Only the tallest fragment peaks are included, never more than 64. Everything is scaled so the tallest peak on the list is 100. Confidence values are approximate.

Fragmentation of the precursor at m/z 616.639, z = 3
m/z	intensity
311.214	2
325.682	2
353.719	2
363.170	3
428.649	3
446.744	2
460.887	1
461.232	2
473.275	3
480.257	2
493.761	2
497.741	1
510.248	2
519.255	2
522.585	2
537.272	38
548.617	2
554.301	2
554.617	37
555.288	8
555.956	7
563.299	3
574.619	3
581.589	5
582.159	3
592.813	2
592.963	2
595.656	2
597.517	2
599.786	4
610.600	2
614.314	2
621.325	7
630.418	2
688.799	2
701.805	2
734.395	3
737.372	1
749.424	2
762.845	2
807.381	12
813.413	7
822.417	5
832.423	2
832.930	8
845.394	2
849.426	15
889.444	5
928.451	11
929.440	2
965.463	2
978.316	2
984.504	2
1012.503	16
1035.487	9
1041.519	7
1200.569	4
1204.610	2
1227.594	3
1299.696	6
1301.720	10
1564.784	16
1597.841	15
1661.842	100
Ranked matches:
- ADPSLHWIDYLGSM[Oxidation]VK: secure
PTMs: oxidation on M14 | Molecular formula: C84H126N20O25S | Theoretical neutral mass: 1846.8924 Da | Observed mass: 1846.895 Da
Labelled peaks:
1661.84  y14+
537.27  y5+
554.62  y14+++
1564.78  y13+
1597.84  y14-CH4SO+
807.38  b7+
928.45  y8+
1035.49  b9+
1041.52  y9+
813.41  y7+
822.42  y14-H2O++
599.79  b10++
473.28  y5-CH4SO+
1227.59  y10+
749.42  y7-CH4SO+
614.31  y10++
519.26  y5-H2O+
480.26  y4+
325.68  y6++
592.96  y15+++

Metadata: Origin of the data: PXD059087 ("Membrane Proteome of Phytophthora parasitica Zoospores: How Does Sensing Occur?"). Sample origin: Phytophthora nicotianae. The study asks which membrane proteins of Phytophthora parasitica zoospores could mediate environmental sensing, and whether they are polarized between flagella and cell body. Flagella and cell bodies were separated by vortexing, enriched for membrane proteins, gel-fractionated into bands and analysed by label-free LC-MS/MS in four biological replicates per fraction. Conditions of this sample: material: zoospore flagella membrane fraction; time: zoospore stage; medium: V8 liquid medium, then 2% water agar for 7 days, zoospores released in water; extract: membrane-enriched (Mem-PER), SDS-PAGE gel band in-gel tryptic digest. enzyme=trypsin. Source instrument: timsTOF Pro.